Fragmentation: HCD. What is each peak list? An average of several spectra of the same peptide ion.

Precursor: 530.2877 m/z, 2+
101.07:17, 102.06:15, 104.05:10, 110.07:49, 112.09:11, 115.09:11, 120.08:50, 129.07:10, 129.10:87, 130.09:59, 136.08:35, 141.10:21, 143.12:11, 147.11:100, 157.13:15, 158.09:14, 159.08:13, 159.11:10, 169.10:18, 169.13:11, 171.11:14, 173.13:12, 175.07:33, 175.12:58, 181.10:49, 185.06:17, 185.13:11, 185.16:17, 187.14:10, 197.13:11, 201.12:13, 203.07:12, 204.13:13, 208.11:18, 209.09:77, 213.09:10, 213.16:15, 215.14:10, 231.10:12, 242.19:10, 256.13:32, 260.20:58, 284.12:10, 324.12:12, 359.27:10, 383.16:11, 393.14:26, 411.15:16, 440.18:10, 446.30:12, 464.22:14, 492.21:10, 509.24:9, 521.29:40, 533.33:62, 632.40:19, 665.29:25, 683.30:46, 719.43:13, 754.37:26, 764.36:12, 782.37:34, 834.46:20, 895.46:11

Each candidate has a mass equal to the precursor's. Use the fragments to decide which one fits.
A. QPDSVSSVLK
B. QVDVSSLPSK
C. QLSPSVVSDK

The peptide is QPDSVSSVLK (A).

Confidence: confident, 99%
Identified fragments: 101.07 is a1, 129.10 is y1-H2O, 130.09 is y1-NH3, 147.11 is y1, 175.07 is internal SS, 185.06 is internal DS-H2O, 185.16 is internal VL-CO, 203.07 is internal DS, 208.11 is b2-H2O, 209.09 is b2-NH3, 213.09 is internal PD, 213.16 is internal VL, 242.19 is y2-H2O, 260.20 is y2, 324.12 is b3-NH3, 359.27 is y3, 411.15 is b4-NH3, 446.30 is y4, 509.24 is b5-H2O, 521.29 is precursor-H2O++, 533.33 is y5, 632.40 is y6, 683.30 is b7-H2O, 719.43 is y7, 782.37 is b8-H2O, 834.46 is y8, 895.46 is b9-H2O